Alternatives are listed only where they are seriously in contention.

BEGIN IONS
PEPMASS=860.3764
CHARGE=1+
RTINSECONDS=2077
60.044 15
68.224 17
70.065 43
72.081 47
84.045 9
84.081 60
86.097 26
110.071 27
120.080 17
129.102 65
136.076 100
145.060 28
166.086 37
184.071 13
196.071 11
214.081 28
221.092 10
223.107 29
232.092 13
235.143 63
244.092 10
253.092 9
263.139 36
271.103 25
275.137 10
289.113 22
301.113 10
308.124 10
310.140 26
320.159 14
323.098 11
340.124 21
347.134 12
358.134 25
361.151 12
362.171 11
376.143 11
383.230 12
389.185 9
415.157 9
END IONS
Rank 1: VYGSGSSGF
Posterior probability: 0.99
Modifications: none
Formula: C38H53N9O14
Monoisotopic mass: 859.3712 Da
Share of listed intensity explained: 48%
Bonds covered: 5 of 8
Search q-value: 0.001
Species: Homo sapiens
Measured neutral mass: 859.369 Da
Residues whose order the peaks leave open: V1-Y2, S4-S6
Assigned peaks:
60.04 → imm S
72.08 → imm V
120.08 → imm F
136.08 → imm Y
166.09 → y1
214.08 → internal SGS-H2O
223.11 → y2
232.09 → internal SGS
235.14 → a2
263.14 → b2
289.11 → internal GSGS
308.12 → internal YGS
310.14 → y3
320.16 → b3
389.19 → b4-H2O

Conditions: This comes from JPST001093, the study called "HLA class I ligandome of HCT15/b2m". Source organism: Homo sapiens. HLA class I complexes immunoprecipitated from cells with W6/32 antibody; bound peptides eluted and analysed by LC-MS/MS on a Q Exactive. Digestion: none; peptides measured without protease treatment. Mass spectrometer used: Q Exactive.